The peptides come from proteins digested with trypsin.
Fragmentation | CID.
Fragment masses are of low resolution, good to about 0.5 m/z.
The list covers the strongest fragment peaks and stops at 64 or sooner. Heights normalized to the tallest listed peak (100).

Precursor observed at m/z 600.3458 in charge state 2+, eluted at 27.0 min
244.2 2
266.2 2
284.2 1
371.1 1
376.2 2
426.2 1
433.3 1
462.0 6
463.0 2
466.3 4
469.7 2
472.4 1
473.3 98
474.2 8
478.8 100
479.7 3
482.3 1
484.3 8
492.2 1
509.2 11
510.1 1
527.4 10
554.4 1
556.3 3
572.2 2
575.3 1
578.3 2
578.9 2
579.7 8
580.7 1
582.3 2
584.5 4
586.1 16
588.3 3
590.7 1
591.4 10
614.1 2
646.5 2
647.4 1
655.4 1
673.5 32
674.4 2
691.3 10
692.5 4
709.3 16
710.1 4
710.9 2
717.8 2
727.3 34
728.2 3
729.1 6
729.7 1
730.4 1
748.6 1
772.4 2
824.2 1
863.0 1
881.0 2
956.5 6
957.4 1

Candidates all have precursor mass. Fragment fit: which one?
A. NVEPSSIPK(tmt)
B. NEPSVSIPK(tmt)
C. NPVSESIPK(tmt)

Choose B, NEPSVSIPK(tmt). Counting the matched b and y ions gives 8 for A, 12 for B and 8 for C.

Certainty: high, 99%
Fragment matches: y7^2 478.8, y2 473.3, b7 727.3, y4 673.5, b7-18 709.3, y3 or a6 586.1, b5-18 509.2, precursor-18^2 591.4, b5 527.4, y2+i 474.2, y7 956.5, b7-18+i 710.1, b7+i 728.2, y5 772.4, y1 376.2, b6 614.1, b2 244.2, y4+i 674.4, y7+i 957.4